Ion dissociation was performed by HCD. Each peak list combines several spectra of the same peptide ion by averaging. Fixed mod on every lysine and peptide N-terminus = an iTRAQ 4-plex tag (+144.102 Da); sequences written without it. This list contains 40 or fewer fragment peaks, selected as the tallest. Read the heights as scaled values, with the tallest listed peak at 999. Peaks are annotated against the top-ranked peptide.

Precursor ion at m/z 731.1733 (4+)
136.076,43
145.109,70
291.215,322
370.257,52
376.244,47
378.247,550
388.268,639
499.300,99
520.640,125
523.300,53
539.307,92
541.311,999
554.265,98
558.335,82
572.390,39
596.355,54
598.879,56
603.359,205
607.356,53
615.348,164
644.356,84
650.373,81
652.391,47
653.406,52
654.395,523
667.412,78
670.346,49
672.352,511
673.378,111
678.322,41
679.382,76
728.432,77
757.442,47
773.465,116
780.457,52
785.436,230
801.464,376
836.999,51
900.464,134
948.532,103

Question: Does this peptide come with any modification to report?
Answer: None.

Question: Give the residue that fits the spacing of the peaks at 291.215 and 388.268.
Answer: The peaks are 97.053 apart, matching proline (P) with residue mass 97.053.

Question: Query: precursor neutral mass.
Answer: Computed: 2920.664 Da. Method: (m/z − 1.00728) × 4.

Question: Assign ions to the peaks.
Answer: 388.268 (y2), 291.215 (y1), 603.359 (y4), 615.348 (b4), 520.640 (b11+++), 773.465 (y6), 673.378 (y11-NH3++), 499.300 (y3-NH3), 558.335 (b12+++), 650.373 (b14+++), 667.412 (b9++), 728.432 (b5), 679.382 (b15+++), 145.109 (cleaved tag), 598.879 (b8++), 607.356 (b13+++), 780.457 (b11++), 370.257 (y2-H2O), 836.999 (b12++)

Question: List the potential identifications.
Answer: EVIELPVKHPEIFESLGISQPK
P(correct): 0.99

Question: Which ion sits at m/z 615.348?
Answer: Identity of m/z 615.348: b4 - the first 4 residues (EVIE), charge 1+.

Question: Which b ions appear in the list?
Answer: b4, b5, b8, b9, b11, b12, b13, b14 and b15.

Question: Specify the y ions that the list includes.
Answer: y1, y2, y4 and y6.